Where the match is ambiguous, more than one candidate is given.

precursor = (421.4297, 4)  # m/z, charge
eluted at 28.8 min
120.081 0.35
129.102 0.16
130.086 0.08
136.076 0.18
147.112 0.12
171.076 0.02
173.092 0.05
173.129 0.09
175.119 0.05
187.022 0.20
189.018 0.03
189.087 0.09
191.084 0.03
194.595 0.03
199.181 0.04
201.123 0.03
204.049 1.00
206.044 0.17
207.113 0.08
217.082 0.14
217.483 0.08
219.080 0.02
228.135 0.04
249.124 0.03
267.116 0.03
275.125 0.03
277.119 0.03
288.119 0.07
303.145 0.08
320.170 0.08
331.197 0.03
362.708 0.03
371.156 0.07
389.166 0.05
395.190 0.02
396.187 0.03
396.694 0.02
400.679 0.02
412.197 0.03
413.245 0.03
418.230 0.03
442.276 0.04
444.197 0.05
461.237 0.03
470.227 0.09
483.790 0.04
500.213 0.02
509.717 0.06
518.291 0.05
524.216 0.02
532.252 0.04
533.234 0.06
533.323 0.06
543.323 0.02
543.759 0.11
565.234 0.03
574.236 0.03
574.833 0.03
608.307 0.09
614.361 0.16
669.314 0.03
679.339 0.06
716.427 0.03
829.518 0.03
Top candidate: SEATFEMSMHHTM[+15.9949]K
Estimated confidence: 98%
Formula: C69H107N19O24S3
Precursor mass error: -0.1 ppm
Explained intensity: 30%
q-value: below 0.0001
Measured neutral mass: 1681.690 Da
Residues whose order the peaks leave open: S1-E2, H11-M13
Marked peaks: 120.081 = imm. F, 129.102 = y1-H2O, 130.086 = y1-NH3, 147.112 = y1, 189.087 = a2, 217.082 = b2, 277.119 = y2-NH3, 288.119 = b3, 331.197 = y3-CH4SO, 371.156 = b4-H2O, 389.166 = b4, 400.679 = y6^2+, 412.197 = y7-CH4SO^2+, 444.197 = y7^2+, 509.717 = y8^2+, 532.252 = y4, 565.234 = y9-H2O^2+, 574.236 = y9^2+, 669.314 = y5

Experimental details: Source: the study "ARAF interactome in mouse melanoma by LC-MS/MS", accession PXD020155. organism=Mus musculus. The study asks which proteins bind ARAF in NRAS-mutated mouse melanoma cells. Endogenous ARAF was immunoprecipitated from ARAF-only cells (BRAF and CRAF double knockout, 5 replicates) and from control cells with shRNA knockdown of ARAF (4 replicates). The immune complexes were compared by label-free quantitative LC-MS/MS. Conditions of this sample: strain: NRAS-mutated mouse melanoma cells; material: cultured melanoma cells; medium: HAM F-12 with 10% fetal bovine serum; extract: anti-ARAF immunoprecipitation, on-bead tryptic digest. enzyme=trypsin. Note that the data were acquired on Q Exactive HF-X with HCD fragmentation.